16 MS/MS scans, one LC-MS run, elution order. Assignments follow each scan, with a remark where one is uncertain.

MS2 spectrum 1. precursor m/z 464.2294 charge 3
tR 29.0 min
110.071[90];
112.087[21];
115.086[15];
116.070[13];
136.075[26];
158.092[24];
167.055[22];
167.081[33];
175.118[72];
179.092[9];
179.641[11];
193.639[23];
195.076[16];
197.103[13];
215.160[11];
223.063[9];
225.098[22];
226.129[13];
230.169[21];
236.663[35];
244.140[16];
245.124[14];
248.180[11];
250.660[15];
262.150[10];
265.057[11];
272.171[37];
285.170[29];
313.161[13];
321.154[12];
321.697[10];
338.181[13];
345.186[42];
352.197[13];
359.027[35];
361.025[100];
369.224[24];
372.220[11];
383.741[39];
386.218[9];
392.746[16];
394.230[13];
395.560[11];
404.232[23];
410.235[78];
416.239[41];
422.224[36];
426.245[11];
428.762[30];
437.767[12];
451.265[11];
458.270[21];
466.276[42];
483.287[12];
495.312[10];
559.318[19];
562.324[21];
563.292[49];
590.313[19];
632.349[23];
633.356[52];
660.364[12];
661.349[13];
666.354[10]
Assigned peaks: 175.118 [y1 +R], 262.150 [y2 +S], 193.639 [b1(2+) +[TMT6plex]-R], 250.660 [b2(2+) +N], 158.092 [y1-NH3], 244.140 [y2-H2O], 245.124 [y2-NH3], 345.186 [y3-CH4SO], 458.270 [y4-CH4SO], 559.318 [y5-CH4SO], 660.364 [y6-CH4SO], 483.287 [b2-NH3], 285.170 [b3-H3PO4(2+)], 386.218 [b5-H3PO4(2+)], 112.087 [immonium R-NH3], 230.169 [tag ion]
Peptide: [TMT6plex]-RNS[Phospho]TTIM[Oxidation]SR
Assignment confidence: low
Alternative assignments: [TMT6plex]-RNSTT[Phospho]IM[Oxidation]SR, very low; [TMT6plex]-RNST[Phospho]TIM[Oxidation]SR, very low

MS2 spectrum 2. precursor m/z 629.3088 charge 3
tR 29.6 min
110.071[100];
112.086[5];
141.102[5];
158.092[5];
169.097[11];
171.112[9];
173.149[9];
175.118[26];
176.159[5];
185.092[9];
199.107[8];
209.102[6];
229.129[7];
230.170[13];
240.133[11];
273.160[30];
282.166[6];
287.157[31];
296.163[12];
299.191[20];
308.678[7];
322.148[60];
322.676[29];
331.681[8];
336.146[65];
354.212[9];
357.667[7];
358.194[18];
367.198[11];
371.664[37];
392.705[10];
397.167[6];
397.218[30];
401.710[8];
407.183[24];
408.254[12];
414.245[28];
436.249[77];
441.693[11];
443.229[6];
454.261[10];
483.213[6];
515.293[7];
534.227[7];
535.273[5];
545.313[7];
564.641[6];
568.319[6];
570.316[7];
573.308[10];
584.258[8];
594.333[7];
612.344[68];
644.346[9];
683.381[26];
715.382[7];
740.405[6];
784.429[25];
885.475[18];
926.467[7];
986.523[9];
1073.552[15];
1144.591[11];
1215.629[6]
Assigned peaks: 175.118 [y1 +R], 414.245 [y4 +PAA], 515.293 [y5 +T], 612.344 [y6 +P], 683.381 [y7 +A], 784.429 [y8 +T], 885.475 [y9 +T], 986.523 [y10 +T], 1073.552 [y11 +S], 1144.591 [y12 +A], 1215.629 [y13 +A], 397.167 [b1 +[TMT6plex]-S[Phospho]], 534.227 [b2 +H], 336.146 [b3(2+) +H], 371.664 [b4(2+) +A], 407.183 [b5(2+) +A], 158.092 [y1-NH3], 229.129 [y2-NH3], 397.218 [y4-NH3], 594.333 [y6-H2O], 436.249 [b2-H3PO4], 573.308 [b3-H3PO4], 287.157 [b3-H3PO4(2+)], 644.346 [b4-H3PO4], 322.676 [b4-H3PO4(2+)], 715.382 [b5-H3PO4], 358.194 [b5-H3PO4(2+)], 401.710 [b6-H3PO4(2+)], 441.693 [b6-H2O(2+)], 141.102 [AP-CO internal], 169.097 [AP internal], 171.112 [PT-CO internal], 199.107 [PT internal], 209.102 [HA internal], 240.133 [PAA internal], 367.198 [APTP internal], 110.071 [immonium H], 112.086 [immonium R-NH3], 230.170 [tag ion]
Peptide: [TMT6plex]-S[Phospho]HHAASTTTAPTPAAR
Assignment confidence: high

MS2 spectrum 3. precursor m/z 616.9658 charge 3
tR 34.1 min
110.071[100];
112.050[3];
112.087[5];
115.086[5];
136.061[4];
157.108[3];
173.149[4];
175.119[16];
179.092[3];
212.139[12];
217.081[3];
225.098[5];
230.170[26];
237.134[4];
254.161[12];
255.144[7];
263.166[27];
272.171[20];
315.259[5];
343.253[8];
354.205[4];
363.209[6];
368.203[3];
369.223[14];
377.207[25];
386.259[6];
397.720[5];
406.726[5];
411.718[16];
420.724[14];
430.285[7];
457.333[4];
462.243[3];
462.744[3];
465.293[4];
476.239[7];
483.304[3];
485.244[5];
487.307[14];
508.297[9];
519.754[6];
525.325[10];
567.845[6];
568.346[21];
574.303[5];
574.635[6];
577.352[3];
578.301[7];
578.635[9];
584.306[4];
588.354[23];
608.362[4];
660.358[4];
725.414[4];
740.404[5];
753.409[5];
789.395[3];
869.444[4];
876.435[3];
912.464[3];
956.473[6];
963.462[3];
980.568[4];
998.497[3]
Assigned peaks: 175.119 [y1 +R], 272.171 [y2 +P], 525.325 [y4 +PR], 263.166 [y4(2+)], 343.253 [b1 +[TMT6plex]-L], 430.285 [b2 +S], 487.307 [b3 +G], 753.409 [b5 +EH], 377.207 [b5(2+)], 420.724 [b6(2+) +S], 485.244 [b7(2+) +E], 157.108 [y1-H2O], 254.161 [y2-H2O], 255.144 [y2-NH3], 508.297 [y4-NH3], 608.362 [y5-H3PO4], 998.497 [y9-H3PO4], 368.203 [b5-H2O(2+)], 411.718 [b6-H2O(2+)], 476.239 [b7-H2O(2+)], 519.754 [b8-H2O(2+)], 315.259 [a1], 725.414 [a5], 584.306 [precursor-H3PO4(3+)], 217.081 [SE internal], 225.098 [HS internal], 110.071 [immonium H], 112.087 [immonium R-NH3], 230.170 [tag ion]
Peptide: [TMT6plex]-LSGEHSESST[Phospho]PRPR
Assignment confidence: medium
Alternative assignments: [TMT6plex]-LSGEHSES[Phospho]STPRPR, very low; [TMT6plex]-LSGEHS[Phospho]ESSTPRPR, very low

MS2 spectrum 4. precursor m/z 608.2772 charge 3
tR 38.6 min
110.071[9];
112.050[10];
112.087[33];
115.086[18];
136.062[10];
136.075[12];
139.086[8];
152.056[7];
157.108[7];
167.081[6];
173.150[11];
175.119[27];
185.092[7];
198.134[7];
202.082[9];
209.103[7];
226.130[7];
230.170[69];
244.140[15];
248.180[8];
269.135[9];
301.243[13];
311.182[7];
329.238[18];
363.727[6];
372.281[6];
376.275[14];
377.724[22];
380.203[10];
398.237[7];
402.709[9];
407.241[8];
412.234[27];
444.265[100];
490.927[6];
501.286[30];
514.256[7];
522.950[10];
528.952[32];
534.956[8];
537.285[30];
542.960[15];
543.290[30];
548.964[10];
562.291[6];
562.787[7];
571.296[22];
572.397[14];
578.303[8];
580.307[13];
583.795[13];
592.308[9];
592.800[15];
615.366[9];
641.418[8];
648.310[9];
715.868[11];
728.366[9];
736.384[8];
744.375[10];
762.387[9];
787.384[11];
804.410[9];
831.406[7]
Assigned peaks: 175.119 [y1 +R], 329.238 [b1 +[TMT6plex]-V], 444.265 [b2 +D], 501.286 [b3 +G], 377.724 [b5(2+) +PR], 157.108 [y1-H2O], 244.140 [y2-H3PO4], 804.410 [y7-H3PO4], 402.709 [y7-H3PO4(2+)], 412.234 [b6-H3PO4(2+)], 301.243 [a1], 311.182 [GPR internal], 112.087 [immonium R-NH3], 136.075 [immonium Y], 230.170 [tag ion]
Peptide: [TMT6plex]-VDGPRS[Phospho]PSYGRS[Phospho]R
Assignment confidence: fairly high
Alternative assignments: [TMT6plex]-VDGPRS[Phospho]PS[Phospho]YGRSR, very low

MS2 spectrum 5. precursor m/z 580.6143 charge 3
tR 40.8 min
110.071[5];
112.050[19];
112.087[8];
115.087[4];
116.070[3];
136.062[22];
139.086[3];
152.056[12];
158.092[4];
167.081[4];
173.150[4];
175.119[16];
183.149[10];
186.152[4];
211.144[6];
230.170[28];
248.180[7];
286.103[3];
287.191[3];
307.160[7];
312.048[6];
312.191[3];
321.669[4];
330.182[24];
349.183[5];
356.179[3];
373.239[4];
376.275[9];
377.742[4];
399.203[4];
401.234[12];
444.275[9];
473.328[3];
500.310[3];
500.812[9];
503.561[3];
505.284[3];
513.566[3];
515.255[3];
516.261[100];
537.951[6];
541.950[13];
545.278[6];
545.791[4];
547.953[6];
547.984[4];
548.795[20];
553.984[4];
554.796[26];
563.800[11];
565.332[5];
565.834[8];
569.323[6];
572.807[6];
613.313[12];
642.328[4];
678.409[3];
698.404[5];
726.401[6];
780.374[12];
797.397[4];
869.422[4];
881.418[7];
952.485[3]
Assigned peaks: 175.119 [y1 +R], 349.183 [y3 +SS], 505.284 [y4 +R], 330.182 [y6(2+) +PG], 287.191 [b1 +[TMT6plex]-G], 401.234 [b2 +N], 516.261 [b3 +D], 613.313 [b4 +P], 726.401 [b5 +L], 158.092 [y1-NH3], 545.278 [y5-NH3], 642.328 [y6-NH3], 321.669 [y6-NH3(2+)], 563.800 [y11-H3PO4(2+)], 373.239 [a2], 698.404 [a5], 547.953 [precursor-H3PO4(3+)], 312.191 [PLT internal], 112.087 [immonium R-NH3], 230.170 [tag ion]
Peptide: [TMT6plex]-GNDPLTSS[Phospho]PGRSSR
Assignment confidence: medium
Alternative assignments: [TMT6plex]-GNDPLTS[Phospho]SPGRSSR, very low; [TMT6plex]-GNDPLT[Phospho]SSPGRSSR, very low

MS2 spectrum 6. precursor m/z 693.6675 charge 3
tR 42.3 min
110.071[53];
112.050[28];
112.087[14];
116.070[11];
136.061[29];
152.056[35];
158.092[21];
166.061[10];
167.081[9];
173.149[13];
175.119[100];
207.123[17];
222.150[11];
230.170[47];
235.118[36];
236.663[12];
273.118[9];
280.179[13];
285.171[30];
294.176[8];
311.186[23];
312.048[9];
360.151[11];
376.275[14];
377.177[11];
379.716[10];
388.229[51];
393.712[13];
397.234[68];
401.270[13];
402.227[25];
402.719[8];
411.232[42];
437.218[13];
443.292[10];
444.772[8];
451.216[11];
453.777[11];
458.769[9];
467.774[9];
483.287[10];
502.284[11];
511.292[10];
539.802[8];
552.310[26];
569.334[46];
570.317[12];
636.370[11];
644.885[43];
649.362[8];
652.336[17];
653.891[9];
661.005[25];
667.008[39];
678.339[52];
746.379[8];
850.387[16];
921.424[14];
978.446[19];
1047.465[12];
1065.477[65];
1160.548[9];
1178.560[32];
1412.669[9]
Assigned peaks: 175.119 [y1 +R], 377.177 [y3 +SD], 678.339 [y6 +TSI], 850.387 [y8 +GD], 921.424 [y9 +A], 978.446 [y10 +G], 1065.477 [y11 +S], 1178.560 [y12 +L], 1412.669 [y14 +PH], 443.292 [b2 +[TMT6plex]-GR], 222.150 [b2(2+)], 451.216 [b6(2+)], 158.092 [y1-NH3], 273.118 [y2-NH3], 360.151 [y3-NH3], 1047.465 [y11-H2O], 1160.548 [y12-H2O], 483.287 [b3-NH3], 569.334 [b4-H3PO4], 285.171 [b4-H3PO4(2+)], 402.227 [b6-H3PO4(2+)], 458.769 [b7-H3PO4(2+)], 502.284 [b8-H3PO4(2+)], 652.336 [b12-H3PO4(2+)], 746.379 [b14-H3PO4(2+)], 661.005 [precursor-H3PO4(3+)], 207.123 [PH-CO internal], 235.118 [PH internal], 110.071 [immonium H], 112.087 [immonium R-NH3], 230.170 [tag ion]
Peptide: [TMT6plex]-GRGS[Phospho]PHLSGAGDTSISDR
Assignment confidence: high

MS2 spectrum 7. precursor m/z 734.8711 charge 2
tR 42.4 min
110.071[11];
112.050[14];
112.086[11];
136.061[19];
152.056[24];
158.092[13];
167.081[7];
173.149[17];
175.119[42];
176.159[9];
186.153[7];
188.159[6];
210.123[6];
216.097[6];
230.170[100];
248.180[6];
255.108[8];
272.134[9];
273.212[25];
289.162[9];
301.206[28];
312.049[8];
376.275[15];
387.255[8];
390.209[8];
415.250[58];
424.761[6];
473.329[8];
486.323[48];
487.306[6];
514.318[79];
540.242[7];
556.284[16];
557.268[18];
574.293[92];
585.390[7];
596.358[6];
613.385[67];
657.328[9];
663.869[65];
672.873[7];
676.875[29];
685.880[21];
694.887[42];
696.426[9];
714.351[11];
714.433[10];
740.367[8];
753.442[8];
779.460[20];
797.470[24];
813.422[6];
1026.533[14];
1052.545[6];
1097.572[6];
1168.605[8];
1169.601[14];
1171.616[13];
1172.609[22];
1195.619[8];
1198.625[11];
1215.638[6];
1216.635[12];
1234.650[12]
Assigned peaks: 175.119 [y1 +R], 289.162 [y2 +N], 390.209 [y3 +T], 574.293 [y5 +PS], 301.206 [b1 +[TMT6plex]-A], 415.250 [b2 +N], 514.318 [b3 +V], 613.385 [b4 +V], 714.433 [b5 +T], 158.092 [y1-NH3], 272.134 [y2-NH3], 556.284 [y5-H2O], 557.268 [y5-NH3], 657.328 [y6-H3PO4], 596.358 [b4-NH3], 696.426 [b5-H2O], 797.470 [b6-H3PO4], 273.212 [a1], 387.255 [a2], 486.323 [a3], 585.390 [a4], 685.880 [precursor-H3PO4(2+)], 216.097 [TN internal], 112.086 [immonium R-NH3], 230.170 [tag ion]
Peptide: [TMT6plex]-ANVVTT[Phospho]PSTNR
Assignment confidence: high

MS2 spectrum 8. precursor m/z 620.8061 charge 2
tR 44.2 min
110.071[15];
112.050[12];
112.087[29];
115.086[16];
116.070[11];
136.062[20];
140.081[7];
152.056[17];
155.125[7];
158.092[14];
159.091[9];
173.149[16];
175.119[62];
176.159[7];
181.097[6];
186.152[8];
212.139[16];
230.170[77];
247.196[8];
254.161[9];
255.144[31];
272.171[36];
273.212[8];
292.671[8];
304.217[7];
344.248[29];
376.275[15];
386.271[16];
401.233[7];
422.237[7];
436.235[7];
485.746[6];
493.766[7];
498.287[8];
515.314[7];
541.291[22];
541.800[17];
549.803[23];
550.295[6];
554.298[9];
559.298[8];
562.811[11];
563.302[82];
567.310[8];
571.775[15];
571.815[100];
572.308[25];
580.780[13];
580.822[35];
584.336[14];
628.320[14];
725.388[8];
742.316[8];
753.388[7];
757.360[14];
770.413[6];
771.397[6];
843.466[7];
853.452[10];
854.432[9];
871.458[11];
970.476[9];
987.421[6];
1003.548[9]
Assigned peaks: 175.119 [y1 +R], 272.171 [y2 +P], 386.271 [b1 +[TMT6plex]-R], 515.314 [b2 +E], 158.092 [y1-NH3], 254.161 [y2-H2O], 255.144 [y2-NH3], 541.291 [y4-H3PO4], 628.320 [y5-H3PO4], 757.360 [y6-H3PO4], 498.287 [b2-NH3], 584.336 [b3-H2O], 770.413 [b4-H2O], 771.397 [b4-NH3], 871.458 [b5-H3PO4], 436.235 [b5-H3PO4(2+)], 571.815 [precursor-H3PO4(2+)], 112.087 [immonium R-NH3], 159.091 [immonium W], 230.170 [tag ion]
Peptide: [TMT6plex]-RESWT[Phospho]PR
Assignment confidence: medium
Alternative assignments: [TMT6plex]-RES[Phospho]WTPR, very low

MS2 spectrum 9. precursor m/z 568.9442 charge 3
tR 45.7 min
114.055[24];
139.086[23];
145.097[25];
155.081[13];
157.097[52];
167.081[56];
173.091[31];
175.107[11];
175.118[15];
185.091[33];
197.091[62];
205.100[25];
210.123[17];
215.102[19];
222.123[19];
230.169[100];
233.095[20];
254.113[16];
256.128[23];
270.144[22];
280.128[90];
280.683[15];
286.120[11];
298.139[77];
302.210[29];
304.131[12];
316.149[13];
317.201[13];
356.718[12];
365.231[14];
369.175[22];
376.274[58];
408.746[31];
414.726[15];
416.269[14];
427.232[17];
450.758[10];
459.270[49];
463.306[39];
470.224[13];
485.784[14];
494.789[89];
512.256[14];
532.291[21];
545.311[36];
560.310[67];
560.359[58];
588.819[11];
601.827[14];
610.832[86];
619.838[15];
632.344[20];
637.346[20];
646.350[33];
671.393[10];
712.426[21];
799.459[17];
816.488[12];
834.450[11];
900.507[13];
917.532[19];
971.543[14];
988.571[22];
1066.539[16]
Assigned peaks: 376.274 [y1 +K[TMT6plex]], 302.210 [y3(2+) +AR], 114.055 [b1 +[Acetyl]-A], 215.102 [b2 +T], 316.149 [b3 +T], 365.231 [y5-H3PO4(2+)], 816.488 [y6-H3PO4], 408.746 [y6-H3PO4(2+)], 917.532 [y7-H3PO4], 459.270 [y7-H3PO4(2+)], 988.571 [y8-H3PO4], 494.789 [y8-H3PO4(2+)], 560.310 [y9-H3PO4(2+)], 610.832 [y10-H3PO4(2+)], 646.350 [y11-H3PO4(2+)], 197.091 [b2-H2O], 298.139 [b3-H2O], 369.175 [b4-H2O], 470.224 [b5-H2O], 145.097 [TA-CO internal], 155.081 [TA-H2O internal], 173.091 [TA internal], 205.100 [TM-CO internal], 233.095 [TM internal], 286.120 [ATM-H2O internal], 304.131 [ATM internal], 230.169 [tag ion]
Peptide: [Acetyl]-ATTATMATSGS[Phospho]ARK[TMT6plex]
Assignment confidence: fairly high

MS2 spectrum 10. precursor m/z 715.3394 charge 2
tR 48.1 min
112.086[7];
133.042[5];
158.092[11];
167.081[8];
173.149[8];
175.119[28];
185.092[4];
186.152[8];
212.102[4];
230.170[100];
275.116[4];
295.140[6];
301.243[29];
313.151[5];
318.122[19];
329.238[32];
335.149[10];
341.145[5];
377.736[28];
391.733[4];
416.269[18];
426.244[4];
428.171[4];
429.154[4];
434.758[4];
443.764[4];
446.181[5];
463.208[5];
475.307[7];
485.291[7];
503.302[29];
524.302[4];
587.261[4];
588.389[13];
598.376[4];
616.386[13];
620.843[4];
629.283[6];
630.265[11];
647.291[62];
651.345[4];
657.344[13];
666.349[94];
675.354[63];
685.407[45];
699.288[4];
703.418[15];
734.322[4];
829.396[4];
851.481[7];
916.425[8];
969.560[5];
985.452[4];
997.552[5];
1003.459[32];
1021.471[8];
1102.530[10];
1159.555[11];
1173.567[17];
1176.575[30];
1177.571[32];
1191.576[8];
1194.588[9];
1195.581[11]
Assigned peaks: 175.119 [y1 +R], 335.149 [y2 +C[Carbamidomethyl]], 463.208 [y3 +Q], 647.291 [y5 +PS], 329.238 [b1 +[TMT6plex]-V], 416.269 [b2 +S], 503.302 [b3 +S], 616.386 [b4 +L], 158.092 [y1-NH3], 318.122 [y2-NH3], 446.181 [y3-NH3], 629.283 [y5-H2O], 630.265 [y5-NH3], 829.396 [y7-H3PO4], 916.425 [y8-H3PO4], 1003.459 [y9-H3PO4], 485.291 [b3-H2O], 598.376 [b4-H2O], 685.407 [b5-H3PO4], 997.552 [b8-H3PO4], 301.243 [a1], 475.307 [a3], 588.389 [a4], 666.349 [precursor-H3PO4(2+)], 167.081 [PS-H2O internal], 185.092 [PS internal], 295.140 [PSQ-H2O internal], 313.151 [PSQ internal], 112.086 [immonium R-NH3], 133.042 [immonium C(cam)], 230.170 [tag ion]
Peptide: [TMT6plex]-VSSLS[Phospho]PSQC[Carbamidomethyl]R
Assignment confidence: high

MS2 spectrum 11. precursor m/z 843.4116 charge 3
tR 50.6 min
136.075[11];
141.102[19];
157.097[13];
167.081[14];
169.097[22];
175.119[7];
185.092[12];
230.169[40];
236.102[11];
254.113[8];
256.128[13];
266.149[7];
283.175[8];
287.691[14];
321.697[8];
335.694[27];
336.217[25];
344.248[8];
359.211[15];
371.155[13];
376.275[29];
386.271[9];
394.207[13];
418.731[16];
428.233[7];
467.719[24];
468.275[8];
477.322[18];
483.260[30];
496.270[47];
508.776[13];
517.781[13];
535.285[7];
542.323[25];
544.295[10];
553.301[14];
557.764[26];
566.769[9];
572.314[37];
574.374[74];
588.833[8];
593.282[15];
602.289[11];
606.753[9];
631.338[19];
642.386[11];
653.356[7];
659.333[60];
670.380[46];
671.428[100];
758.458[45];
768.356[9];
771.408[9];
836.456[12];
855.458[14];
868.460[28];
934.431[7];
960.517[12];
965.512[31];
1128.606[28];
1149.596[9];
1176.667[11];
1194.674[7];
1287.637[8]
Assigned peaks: 376.275 [y1 +K[TMT6plex]], 477.322 [y2 +T], 574.374 [y3 +P], 287.691 [y3(2+)], 671.428 [y4 +P], 336.217 [y4(2+)], 758.458 [y5 +S], 960.517 [y7 +SD], 1128.606 [y9 +PA], 386.271 [b1 +[TMT6plex]-R], 768.356 [b4 +SS[Phospho]Q], 542.323 [b3-H3PO4], 670.380 [b4-H3PO4], 335.694 [b4-H3PO4(2+)], 934.431 [b6-H3PO4], 467.719 [b6-H3PO4(2+)], 566.769 [b8-H3PO4(2+)], 606.753 [b8-H2O(2+)], 602.289 [b9-H3PO4(2+)], 141.102 [PA-CO internal], 157.097 [SP-CO internal], 167.081 [SP-H2O internal], 169.097 [PA internal], 185.092 [SP internal], 256.128 [PAS internal], 371.155 [PASD internal], 230.169 [tag ion]
Peptide: [TMT6plex]-RSS[Phospho]QPS[Phospho]PTAVPASDSPPTK[TMT6plex]
Assignment confidence: low
Alternative assignments: [TMT6plex]-RS[Phospho]SQPS[Phospho]PTAVPASDSPPTK[TMT6plex], low

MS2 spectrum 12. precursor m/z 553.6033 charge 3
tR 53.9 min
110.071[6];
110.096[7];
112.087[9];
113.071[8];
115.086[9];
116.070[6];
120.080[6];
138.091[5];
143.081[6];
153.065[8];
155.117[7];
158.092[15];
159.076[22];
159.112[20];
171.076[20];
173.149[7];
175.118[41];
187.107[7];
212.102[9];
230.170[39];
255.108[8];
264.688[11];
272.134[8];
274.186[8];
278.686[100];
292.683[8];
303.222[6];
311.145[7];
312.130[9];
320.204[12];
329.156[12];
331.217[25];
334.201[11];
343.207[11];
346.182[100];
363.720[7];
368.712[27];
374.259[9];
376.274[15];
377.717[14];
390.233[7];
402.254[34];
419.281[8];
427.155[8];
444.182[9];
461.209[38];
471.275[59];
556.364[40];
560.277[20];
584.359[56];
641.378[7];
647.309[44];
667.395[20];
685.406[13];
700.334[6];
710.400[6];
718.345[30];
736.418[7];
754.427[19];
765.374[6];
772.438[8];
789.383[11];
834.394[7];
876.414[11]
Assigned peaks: 175.118 [y1 +R], 346.182 [y3 +GN], 461.209 [y4 +D], 560.277 [y5 +V], 647.309 [y6 +S], 718.345 [y7 +A], 789.383 [y8 +A], 876.414 [y9 +S], 331.217 [b1 +[TMT6plex]-T], 402.254 [b2 +A], 158.092 [y1-NH3], 272.134 [y2-NH3], 329.156 [y3-NH3], 444.182 [y4-NH3], 700.334 [y7-H2O], 471.275 [b3-H3PO4], 584.359 [b4-H3PO4], 685.406 [b5-H3PO4], 765.374 [b5-H2O], 772.438 [b6-H3PO4], 303.222 [a1], 374.259 [a2], 115.086 [AA-CO internal], 143.081 [AA internal], 159.076 [SA internal], 159.112 [SV-CO internal], 187.107 [SV internal], 112.087 [immonium R-NH3], 230.170 [tag ion]
Peptide: [TMT6plex]-TAS[Phospho]LTSAASVDGNR
Assignment confidence: high

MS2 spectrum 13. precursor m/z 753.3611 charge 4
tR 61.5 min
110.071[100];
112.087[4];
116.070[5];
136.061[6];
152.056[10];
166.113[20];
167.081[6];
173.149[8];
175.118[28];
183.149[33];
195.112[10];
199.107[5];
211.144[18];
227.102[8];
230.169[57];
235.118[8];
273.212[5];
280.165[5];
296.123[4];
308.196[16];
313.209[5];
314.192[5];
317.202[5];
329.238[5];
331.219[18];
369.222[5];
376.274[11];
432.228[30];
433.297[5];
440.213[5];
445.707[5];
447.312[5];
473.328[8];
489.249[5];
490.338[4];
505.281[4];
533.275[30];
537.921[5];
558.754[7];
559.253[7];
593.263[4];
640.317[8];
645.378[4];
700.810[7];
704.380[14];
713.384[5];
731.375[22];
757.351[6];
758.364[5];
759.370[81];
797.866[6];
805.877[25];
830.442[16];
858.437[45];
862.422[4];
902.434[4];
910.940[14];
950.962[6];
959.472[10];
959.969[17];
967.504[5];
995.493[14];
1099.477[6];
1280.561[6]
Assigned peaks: 175.118 [y1 +R], 331.219 [y2 +R], 166.113 [y2(2+)], 445.707 [y7(2+)], 558.754 [y9(2+) +PE], 317.202 [b1 +[TMT6plex]-S], 432.228 [b2 +D], 533.275 [b3 +T], 759.370 [b5 +PE], 858.437 [b6 +V], 995.493 [b7 +H], 313.209 [y2-H2O], 314.192 [y2-NH3], 1099.477 [y9-NH3], 593.263 [y10-H3PO4(2+)], 700.810 [y12-H3PO4(2+)], 757.351 [y13-H3PO4(2+)], 805.877 [y14-H3PO4(2+)], 862.422 [y15-H3PO4(2+)], 910.940 [y16-H3PO4(2+)], 959.472 [y17-H3PO4(2+)], 489.249 [b7-H2O(2+)], 505.281 [a3], 731.375 [a5], 830.442 [a6], 967.504 [a7], 183.149 [PL-CO internal], 195.112 [PP internal], 199.107 [TP internal], 211.144 [PL internal], 227.102 [PE internal], 235.118 [HP internal], 308.196 [PPL internal], 110.071 [immonium H], 112.087 [immonium R-NH3], 230.169 [tag ion], 559.253 [y9(2+)+i], 959.969 [y17-H3PO4(2+)+i]
Peptide: [TMT6plex]-SDTPEVHPPLPISQS[Phospho]PENESNDRR
Assignment confidence: fairly high

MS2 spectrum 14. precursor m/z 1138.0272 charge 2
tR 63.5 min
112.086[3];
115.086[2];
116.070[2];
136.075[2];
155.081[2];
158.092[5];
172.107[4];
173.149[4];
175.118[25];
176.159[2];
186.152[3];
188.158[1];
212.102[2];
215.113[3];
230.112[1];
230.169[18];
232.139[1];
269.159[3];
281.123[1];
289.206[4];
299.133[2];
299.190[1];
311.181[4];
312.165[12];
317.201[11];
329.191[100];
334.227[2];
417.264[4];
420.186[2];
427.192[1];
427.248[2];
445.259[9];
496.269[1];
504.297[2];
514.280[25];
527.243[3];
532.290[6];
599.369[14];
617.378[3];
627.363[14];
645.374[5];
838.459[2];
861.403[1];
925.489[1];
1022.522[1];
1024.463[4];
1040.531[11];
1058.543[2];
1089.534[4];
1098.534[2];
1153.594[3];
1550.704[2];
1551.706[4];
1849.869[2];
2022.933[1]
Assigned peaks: 175.118 [y1 +R], 232.139 [y2 +G], 329.191 [y3 +P], 861.403 [y8], 1024.463 [y9 +Y], 317.201 [b1 +[TMT6plex]-S], 445.259 [b2 +Q], 532.290 [b3 +S], 645.374 [b4 +L], 158.092 [y1-NH3], 215.113 [y2-NH3], 311.181 [y3-H2O], 312.165 [y3-NH3], 427.192 [y4-NH3], 427.248 [b2-H2O], 514.280 [b3-H2O], 627.363 [b4-H2O], 838.459 [b6-H2O], 925.489 [b7-H3PO4], 1153.594 [b9-H3PO4], 289.206 [a1], 417.264 [a2], 504.297 [a3], 617.378 [a4], 155.081 [PG internal], 212.102 [PN internal], 230.112 [TQ internal], 112.086 [immonium R-NH3], 136.075 [immonium Y], 230.169 [tag ion]
Peptide: [TMT6plex]-SQSLPNS[Phospho]LDYTQTSDPGR
Assignment confidence: medium
Alternative assignments: [TMT6plex]-SQS[Phospho]LPNSLDYTQTSDPGR, very low

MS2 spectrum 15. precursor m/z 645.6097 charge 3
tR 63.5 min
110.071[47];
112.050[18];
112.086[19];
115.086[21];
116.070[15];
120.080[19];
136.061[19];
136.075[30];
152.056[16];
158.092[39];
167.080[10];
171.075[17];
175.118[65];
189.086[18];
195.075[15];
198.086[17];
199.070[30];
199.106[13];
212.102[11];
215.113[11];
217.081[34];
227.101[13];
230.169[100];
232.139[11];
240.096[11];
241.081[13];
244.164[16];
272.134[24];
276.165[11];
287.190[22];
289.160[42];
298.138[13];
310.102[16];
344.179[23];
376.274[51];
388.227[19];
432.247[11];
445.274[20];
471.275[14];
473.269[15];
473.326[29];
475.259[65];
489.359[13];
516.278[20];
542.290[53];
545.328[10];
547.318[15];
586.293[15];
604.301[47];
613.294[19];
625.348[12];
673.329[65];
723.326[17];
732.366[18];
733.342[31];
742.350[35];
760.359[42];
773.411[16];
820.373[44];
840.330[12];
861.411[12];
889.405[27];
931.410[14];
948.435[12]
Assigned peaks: 175.118 [y1 +R], 232.139 [y2 +G], 289.160 [y3 +G], 388.227 [y4 +V], 475.259 [y5 +S], 604.301 [y6 +E], 733.342 [y7 +E], 820.373 [y8 +S], 948.435 [y9 +Q], 287.190 [b1 +[TMT6plex]-G], 473.269 [b2 +W], 158.092 [y1-NH3], 215.113 [y2-NH3], 272.134 [y3-NH3], 586.293 [y6-H2O], 931.410 [y9-NH3], 542.290 [b3-H3PO4], 673.329 [b4-H3PO4], 760.359 [b5-H3PO4], 840.330 [b5-H2O], 889.405 [b6-H3PO4], 445.274 [a2], 189.086 [SE-CO internal], 199.070 [SE-H2O internal], 217.081 [SE internal], 112.086 [immonium R-NH3], 230.169 [tag ion]
Peptide: [TMT6plex]-GWS[Phospho]MSEQSEESVGGR
Assignment confidence: high

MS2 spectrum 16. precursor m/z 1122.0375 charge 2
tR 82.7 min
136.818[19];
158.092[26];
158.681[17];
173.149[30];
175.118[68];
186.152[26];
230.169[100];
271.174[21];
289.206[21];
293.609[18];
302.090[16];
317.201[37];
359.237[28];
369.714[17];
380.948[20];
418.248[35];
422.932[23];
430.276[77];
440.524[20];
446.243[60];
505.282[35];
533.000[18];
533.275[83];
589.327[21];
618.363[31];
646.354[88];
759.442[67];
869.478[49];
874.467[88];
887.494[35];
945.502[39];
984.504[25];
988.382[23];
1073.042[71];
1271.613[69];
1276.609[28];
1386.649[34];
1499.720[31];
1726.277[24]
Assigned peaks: 175.118 [y1 +R], 359.237 [y3 +AI], 430.276 [y4 +A], 317.201 [b1 +[TMT6plex]-S], 446.243 [b2 +E], 533.275 [b3 +S], 646.354 [b4 +L], 759.442 [b5 +I], 874.467 [b6 +D], 945.502 [b7 +A], 1276.609 [b10 +SED], 158.092 [y1-NH3], 271.174 [y2-NH3], 869.478 [y8-H3PO4], 984.504 [y9-H3PO4], 1271.613 [y12-H3PO4], 1386.649 [y13-H3PO4], 1499.720 [y14-H3PO4], 289.206 [a1], 418.248 [a2], 505.282 [a3], 618.363 [a4], 1073.042 [precursor-H3PO4(2+)], 230.169 [tag ion]
Peptide: [TMT6plex]-SESLIDASEDS[Phospho]QLEAAIR
Assignment confidence: fairly high

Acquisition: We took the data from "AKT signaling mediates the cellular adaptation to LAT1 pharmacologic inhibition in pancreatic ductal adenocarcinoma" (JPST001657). The material is from Homo sapiens. Proteolytic enzyme: trypsin. Instrument: Q Exactive.